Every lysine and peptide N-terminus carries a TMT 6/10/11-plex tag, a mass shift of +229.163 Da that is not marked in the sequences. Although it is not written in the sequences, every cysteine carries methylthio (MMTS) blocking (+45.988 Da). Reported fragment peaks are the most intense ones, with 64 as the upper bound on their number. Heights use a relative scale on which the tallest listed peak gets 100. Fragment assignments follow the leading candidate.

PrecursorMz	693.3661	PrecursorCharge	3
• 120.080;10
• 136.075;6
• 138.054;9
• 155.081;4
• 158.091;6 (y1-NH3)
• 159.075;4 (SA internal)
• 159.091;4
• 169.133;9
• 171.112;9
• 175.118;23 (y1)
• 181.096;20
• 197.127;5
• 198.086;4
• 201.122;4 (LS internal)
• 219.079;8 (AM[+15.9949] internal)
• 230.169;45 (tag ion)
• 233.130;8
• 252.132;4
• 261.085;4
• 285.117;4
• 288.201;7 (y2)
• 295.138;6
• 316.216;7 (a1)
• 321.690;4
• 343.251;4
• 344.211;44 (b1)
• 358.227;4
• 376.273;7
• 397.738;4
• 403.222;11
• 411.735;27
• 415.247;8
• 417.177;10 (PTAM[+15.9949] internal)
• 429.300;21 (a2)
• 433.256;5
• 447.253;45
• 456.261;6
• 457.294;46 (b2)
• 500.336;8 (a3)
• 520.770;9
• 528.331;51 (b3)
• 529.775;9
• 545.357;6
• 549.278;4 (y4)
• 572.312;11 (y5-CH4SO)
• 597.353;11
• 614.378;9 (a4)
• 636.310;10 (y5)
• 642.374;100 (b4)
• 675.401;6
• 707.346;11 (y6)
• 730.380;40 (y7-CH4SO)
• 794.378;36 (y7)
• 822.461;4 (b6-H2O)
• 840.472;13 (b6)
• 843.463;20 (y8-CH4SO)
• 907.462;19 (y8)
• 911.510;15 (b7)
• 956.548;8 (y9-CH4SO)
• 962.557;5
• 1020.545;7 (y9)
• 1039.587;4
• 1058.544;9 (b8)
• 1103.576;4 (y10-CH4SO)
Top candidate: NIANPTAM[+15.9949]LLSASNM[+15.9949]LR (confidence 0.99)
Molecular formula: C84[13C]4H153N24[15N]O28S2; Theoretical neutral mass: 2077.0863 Da; Precursor mass error: -4.7 ppm; Matched intensity: 68%; Backbone bonds with an ion: 14 of 16; Order not shown by the fragments: P5-T6, N14-M15

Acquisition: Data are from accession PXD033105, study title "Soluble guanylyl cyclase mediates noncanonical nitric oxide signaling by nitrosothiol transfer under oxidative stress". The study covers Mus musculus and Rattus norvegicus. Protease for the digest: trypsin. Instrument of acquisition: Q Exactive HF.